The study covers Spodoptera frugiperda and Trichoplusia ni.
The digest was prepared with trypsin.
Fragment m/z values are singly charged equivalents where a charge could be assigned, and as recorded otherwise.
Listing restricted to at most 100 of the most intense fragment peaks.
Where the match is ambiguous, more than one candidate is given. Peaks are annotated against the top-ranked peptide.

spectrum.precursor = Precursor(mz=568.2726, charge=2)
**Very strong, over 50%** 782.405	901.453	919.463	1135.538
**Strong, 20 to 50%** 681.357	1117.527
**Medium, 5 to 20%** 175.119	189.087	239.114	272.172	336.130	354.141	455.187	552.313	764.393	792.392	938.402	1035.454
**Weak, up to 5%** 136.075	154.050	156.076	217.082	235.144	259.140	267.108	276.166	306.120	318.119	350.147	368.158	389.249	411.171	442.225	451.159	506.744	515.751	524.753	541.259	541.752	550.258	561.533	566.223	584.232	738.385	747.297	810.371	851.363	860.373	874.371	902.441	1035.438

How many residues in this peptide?
Residue count: 9.

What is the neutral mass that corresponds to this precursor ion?
1134.531 Da [(m/z − 1.00728) × 2].

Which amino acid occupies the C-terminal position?
Arginine (R)

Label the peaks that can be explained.
- 175.119: y1 +R
- 276.166: y2 +T
- 389.249: y3 +I
- 552.313: y4 +Y
- 681.357: y5 +E
- 782.405: y6 +T
- 919.463: y7 +H
- 524.753: y8^2+ +E
- 217.082: b2 +SE
- 354.141: b3 +H
- 455.187: b4 +T
- 584.232: b5 +E
- 747.297: b6 +Y
- 860.373: b7 +I
- 259.140: y2-17
- 764.393: y6-18
- 901.453: y7-18
- 902.441: y7-17
- 515.751: y8-18^2+
- 336.130: b3-18
- 566.223: b5-18
- 189.087: a2
- 1135.538: precursor
- 239.114: internal HT
- 267.108: internal EH
- 350.147: internal EHT-18
- 368.158: internal EHT
- 136.075: imm Y

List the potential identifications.
  SEHTEYITR 0.99

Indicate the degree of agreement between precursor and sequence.
Theoretical m/z = 568.2726, thus error = +0.1 ppm.